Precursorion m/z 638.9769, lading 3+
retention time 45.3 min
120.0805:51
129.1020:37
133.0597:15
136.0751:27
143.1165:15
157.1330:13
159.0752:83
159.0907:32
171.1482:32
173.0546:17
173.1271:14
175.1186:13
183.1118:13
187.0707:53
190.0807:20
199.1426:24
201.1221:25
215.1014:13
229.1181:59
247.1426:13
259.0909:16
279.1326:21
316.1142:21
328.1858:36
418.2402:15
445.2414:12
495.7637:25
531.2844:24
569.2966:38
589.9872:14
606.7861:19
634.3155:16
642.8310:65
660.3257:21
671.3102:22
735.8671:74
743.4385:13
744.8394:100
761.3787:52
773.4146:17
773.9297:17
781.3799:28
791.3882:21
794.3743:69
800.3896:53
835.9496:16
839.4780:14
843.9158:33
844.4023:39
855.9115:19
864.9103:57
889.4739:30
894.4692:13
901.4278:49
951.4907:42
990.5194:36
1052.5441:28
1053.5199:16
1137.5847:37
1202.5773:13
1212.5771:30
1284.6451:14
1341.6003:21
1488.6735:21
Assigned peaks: 418.2402 [y(3) +RDK], 634.3155 [y(5) +TD], 781.3799 [y(6) +F], 894.4692 [y(7) +L], 951.4907 [y(8) +G], 1052.5441 [y(9) +T], 1212.5771 [y(10) +C[+57.0215]], 606.7861 [y(10)^2], 1341.6003 [y(11) +E], 671.3102 [y(11)^2], 1488.6735 [y(12) +F], 744.8394 [y(12)^2], 794.3743 [y(13)^2 +V], 843.9158 [y(14)^2 +V], 901.4278 [y(15)^2 +D], 229.1181 [b(2) +ID], 328.1858 [b(3) +V], 129.1020 [y(1)-H2O], 201.1221 [a(2)], 120.0805 [imm(F)]
ID: IDVVFEC[+57.0215]TGLFTDRDK
Estimated probability: 99%
Other candidates: -
Mods: carbamidomethylation on C7
Chemical formula: C84H131N21O28S
Mass error: -5.4 ppm
Matched intensity: 37%
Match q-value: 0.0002
Precursor neutral mass: 1913.909 Da
Stretches of unproven order: T12-D13, R14-K16

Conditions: The digesting enzyme was trypsin. The measurements used LTQ Orbitrap Elite as the mass spectrometer and HCD for fragmentation.